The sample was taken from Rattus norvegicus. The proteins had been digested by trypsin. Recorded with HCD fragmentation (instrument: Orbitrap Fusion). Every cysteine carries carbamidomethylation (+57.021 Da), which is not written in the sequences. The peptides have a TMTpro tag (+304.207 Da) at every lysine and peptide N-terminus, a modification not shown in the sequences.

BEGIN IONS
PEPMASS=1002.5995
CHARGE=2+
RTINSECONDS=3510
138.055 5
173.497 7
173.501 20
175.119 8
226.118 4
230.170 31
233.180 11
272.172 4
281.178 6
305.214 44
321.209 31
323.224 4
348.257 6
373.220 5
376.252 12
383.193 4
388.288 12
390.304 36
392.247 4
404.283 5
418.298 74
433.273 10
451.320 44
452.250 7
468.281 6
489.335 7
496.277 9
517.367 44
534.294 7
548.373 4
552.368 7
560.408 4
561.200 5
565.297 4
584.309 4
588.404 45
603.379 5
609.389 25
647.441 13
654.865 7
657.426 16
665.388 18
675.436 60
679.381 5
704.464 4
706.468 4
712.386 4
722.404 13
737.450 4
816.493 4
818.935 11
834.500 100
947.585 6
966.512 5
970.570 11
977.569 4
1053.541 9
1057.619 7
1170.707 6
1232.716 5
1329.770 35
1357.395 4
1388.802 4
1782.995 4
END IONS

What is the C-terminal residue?
Lysine, written K.

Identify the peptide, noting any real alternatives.
1. IVASPPSTLPQGTK - 99%

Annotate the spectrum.
226.118: int PQ
305.214: tag ion
383.193: int PPST
390.304: a1
418.298: b1
451.320: y1
496.277: int PPSTL
517.367: b2
552.368: y2
560.408: a3
588.404: b3
609.389: y3
647.441: a4
657.426: b4-H2O
665.388: y10++
675.436: b4
737.450: y4
816.493: y5-H2O
834.500: y5
947.585: y6
1057.619: b8
1170.707: b9
1232.716: y9
1329.770: y10

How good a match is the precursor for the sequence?
Compared with the calculated m/z (1002.6029), the error amounts to -3.4 ppm.